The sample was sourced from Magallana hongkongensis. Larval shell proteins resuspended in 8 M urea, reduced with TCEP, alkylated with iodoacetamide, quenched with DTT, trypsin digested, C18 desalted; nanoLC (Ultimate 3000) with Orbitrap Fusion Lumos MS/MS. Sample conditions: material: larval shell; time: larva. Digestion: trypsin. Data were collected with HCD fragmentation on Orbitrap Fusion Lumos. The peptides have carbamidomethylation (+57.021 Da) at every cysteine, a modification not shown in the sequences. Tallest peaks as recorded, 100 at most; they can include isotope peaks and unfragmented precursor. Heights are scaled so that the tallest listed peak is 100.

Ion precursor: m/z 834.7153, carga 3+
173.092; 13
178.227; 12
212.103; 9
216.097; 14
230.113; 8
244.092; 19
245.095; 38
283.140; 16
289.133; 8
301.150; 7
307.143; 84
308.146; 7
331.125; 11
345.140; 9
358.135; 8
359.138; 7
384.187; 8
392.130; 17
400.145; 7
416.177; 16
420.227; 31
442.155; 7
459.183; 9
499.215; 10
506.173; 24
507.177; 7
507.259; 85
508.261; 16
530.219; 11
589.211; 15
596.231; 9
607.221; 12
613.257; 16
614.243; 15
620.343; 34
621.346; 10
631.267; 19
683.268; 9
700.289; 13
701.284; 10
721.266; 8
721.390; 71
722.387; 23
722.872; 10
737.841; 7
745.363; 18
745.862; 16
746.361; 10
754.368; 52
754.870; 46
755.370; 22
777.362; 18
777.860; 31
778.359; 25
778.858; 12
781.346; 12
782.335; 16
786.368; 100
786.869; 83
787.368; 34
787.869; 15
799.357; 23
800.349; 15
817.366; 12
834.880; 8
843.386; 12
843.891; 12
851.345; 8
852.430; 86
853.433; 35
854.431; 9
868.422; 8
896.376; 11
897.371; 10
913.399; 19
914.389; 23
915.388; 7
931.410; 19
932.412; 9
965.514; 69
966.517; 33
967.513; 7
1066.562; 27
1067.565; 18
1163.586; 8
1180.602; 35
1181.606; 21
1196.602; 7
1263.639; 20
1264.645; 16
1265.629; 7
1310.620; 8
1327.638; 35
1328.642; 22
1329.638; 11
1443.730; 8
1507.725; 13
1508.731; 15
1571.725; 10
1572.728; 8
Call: ATQDNTSVNPM[+15.9949]M[+15.9949]NTLMTLSLCK - 99%
PTMs: oxidation on M11 and oxidation on M12
Theoretical neutral mass: 2501.1270 Da
Error: -1.2 ppm
Observed mass: 2501.124 Da
Residues the ladder does not order: A1-T2, S7-V8, C21-K22
Identified fragments:
786.368  y13(2+)
852.430  y7
507.259  y4
307.143  y2
786.869  y13(2+)+i
721.390  y6
965.514  y8
754.368  y13-CH4SO(2+)
754.870  y13-CH4SO(2+)+i
245.095  int(PM[+15.9949])
853.433  y7+i
1180.602  y10
1327.638  y11
787.368  y13(2+)+2i
620.343  y5
966.517  y8+i
777.860  y13-NH3(2+)
420.227  y3
1066.562  y9
778.359  y13-NH3(2+)+i
506.173  int(NPM[+15.9949]M[+15.9949])
799.357  b8-H2O
914.389  b9-NH3
755.370  y13-CH4SO(2+)+2i
1328.642  y11+i
1181.606  y10+i
1263.639  y11-CH4SO
913.399  b9-H2O
931.410  b9
244.092  int(QD)
631.267  b6
1067.565  y9+i
777.362  y13-H2O(2+)
392.130  int(PM[+15.9949]M[+15.9949])
508.261  y4+i
283.140  b3-H2O
416.177  b4
1264.645  y11-CH4SO+i
613.257  b6-H2O
1508.731  y13-CH4SO+i
787.869  y13(2+)+3i
614.243  b6-NH3
216.097  int(NT)
173.092  b2
1507.725  y13-CH4SO
700.289  b7-H2O
607.221  int(PM[+15.9949]M[+15.9949]NT)
843.386  y14(2+)
778.858  y13-NH3(2+)+2i
817.366  b8
843.891  y14(2+)+i
331.125  int(DNT)
1329.638  y11+2i
530.219  b5
1571.725  y13
621.346  y5+i
459.183  int(TQDN)
345.140  int(TQD)
932.412  b9+i
212.103  int(NP)
854.431  y7+2i
1572.728  y13+i
1163.586  y10-NH3
289.133  y2-H2O
230.113  int(TQ)
1310.620  y11-NH3
358.135  int(QDN)
915.388  b9-NH3+i
737.841  y12(2+)
308.146  y2+i
507.177  int(NPM[+15.9949]M[+15.9949])+i
359.138  int(NPM[+15.9949])
967.513  y8+2i
301.150  b3